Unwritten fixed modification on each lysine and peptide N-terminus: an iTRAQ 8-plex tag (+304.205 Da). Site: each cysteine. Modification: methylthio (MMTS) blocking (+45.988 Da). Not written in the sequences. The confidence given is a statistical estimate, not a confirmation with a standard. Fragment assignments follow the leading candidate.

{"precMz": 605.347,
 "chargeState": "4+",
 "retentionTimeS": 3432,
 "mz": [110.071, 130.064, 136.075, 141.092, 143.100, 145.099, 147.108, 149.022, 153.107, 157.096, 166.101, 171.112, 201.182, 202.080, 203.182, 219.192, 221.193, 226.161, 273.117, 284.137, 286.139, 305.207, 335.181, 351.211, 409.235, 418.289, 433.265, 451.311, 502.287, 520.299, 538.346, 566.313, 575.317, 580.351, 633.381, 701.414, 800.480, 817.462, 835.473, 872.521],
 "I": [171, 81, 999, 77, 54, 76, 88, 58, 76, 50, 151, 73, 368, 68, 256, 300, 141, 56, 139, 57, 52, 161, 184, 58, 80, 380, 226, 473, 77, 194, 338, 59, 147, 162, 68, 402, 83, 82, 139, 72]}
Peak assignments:
imm Y: 136.075
internal-AV: 171.112
internal-NS: 202.080
y1²⁺: 226.161
internal-NSA: 273.117
internal-AVD: 286.139
y3²⁺: 351.211
b1: 433.265
y1: 451.311
b2-H2O: 502.287
b2: 520.299
y2: 538.346
b3: 633.381
y3: 701.414
y4: 800.480
b5-H2O: 817.462
b5: 835.473
Peptide call: QSITTINSALAVDVYSK
Assignment confidence: 99%
Runners-up: none found
Theoretical neutral mass: 2417.3627 Da
Share of listed intensity explained: 52%
Measured neutral mass: 2417.359 Da

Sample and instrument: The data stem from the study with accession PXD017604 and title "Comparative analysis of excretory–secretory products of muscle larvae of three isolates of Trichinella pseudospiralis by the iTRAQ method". Species of origin: Trichinella pseudospiralis. Sample details: material: excretory-secretory products of muscle larvae; time: muscle larva stage; isolates mixed: USA, Australia, Russia (2 channels each). Digestion: trypsin. The data come from Q Exactive.